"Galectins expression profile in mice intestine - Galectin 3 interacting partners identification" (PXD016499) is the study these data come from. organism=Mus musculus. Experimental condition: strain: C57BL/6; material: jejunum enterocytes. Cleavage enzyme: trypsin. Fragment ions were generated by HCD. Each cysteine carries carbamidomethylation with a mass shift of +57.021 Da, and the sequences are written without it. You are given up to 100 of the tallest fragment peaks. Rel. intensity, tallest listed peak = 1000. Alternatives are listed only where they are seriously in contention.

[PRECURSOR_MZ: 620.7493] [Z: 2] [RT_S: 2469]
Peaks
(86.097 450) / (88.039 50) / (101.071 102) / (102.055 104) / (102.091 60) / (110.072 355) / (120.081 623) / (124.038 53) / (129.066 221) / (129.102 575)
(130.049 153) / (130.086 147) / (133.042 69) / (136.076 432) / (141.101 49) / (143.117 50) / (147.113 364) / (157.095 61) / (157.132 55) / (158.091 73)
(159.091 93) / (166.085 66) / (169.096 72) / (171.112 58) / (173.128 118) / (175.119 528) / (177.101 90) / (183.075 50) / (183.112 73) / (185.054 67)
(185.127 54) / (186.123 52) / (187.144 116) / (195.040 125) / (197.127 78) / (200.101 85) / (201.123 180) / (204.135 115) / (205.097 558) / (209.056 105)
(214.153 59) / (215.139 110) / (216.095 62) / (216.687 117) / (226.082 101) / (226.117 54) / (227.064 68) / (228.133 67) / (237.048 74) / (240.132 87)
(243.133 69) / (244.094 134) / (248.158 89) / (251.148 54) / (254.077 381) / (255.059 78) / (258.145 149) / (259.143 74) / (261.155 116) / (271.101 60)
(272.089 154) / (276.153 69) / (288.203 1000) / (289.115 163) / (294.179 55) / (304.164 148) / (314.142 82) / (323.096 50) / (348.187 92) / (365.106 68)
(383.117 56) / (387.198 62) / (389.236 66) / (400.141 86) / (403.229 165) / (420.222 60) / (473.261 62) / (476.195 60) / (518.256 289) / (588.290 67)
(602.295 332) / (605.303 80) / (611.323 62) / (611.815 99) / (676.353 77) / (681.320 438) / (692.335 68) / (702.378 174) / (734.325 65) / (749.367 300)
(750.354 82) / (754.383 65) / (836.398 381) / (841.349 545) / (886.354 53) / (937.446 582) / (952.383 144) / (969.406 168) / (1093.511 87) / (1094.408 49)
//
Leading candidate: (+42.01)-NDQCYDDIR (confidence 80%)
Precursor neutral mass: 1239.484 Da
Explained peaks: Imm-L/I = 86.097; Imm-D = 88.039; Imm-Q = 101.071; a1 = 129.066; Imm-C(cam) = 133.042; Imm-Y = 136.076; y1-NH3 = 158.091; y1 = 175.119; a2 = 244.094; b2-H2O = 254.077; b2-NH3 = 255.059; b2 = 272.089; y2 = 288.203; b3-NH3 = 383.117; b3 = 400.141; y3 = 403.229; y4 = 518.256; y5 = 681.320; y6 = 841.349; y7-NH3 = 952.383; y7 = 969.406